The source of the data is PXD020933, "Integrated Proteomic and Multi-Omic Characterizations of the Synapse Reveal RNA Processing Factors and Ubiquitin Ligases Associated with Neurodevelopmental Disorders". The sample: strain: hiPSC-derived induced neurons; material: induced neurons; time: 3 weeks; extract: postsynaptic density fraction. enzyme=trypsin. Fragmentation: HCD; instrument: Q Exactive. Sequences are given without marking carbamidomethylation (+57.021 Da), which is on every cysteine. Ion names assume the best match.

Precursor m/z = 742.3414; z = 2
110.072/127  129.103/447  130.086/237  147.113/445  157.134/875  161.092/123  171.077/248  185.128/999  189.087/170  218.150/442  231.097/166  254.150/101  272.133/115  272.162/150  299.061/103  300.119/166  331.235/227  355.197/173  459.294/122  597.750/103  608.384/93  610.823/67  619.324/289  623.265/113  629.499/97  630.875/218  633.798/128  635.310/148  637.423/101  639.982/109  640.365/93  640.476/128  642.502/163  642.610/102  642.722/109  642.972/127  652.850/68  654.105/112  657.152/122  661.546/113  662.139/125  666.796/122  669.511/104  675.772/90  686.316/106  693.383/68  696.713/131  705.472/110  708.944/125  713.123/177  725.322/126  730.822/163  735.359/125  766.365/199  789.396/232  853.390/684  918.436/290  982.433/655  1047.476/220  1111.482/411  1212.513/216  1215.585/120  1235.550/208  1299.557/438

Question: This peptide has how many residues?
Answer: Number of residues: 13.

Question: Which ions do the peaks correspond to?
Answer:
- y1, 147.113
- y2, 218.150
- y3, 331.235
- y4, 459.294
- y5, 619.324
- y6, 766.365
- y7, 853.390
- y8, 982.433
- y9, 1111.482
- y10, 1212.513
- y11, 1299.557
- b2, 185.128
- b3, 272.162
- y1-H2O, 129.103
- y1-NH3, 130.086
- y7-CH4SO, 789.396
- y8-CH4SO, 918.436
- y9-CH4SO, 1047.476
- y11-CH4SO, 1235.550
- b3-H2O, 254.150
- b4-H2O, 355.197
- a2, 157.134
- internal ST-CO, 161.092
- internal ST-H2O, 171.077
- internal ST, 189.087
- internal TE, 231.097

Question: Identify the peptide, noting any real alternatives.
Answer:
* LASTEESM[+15.9949]CQLAK 0.99

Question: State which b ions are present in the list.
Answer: b2 and b3.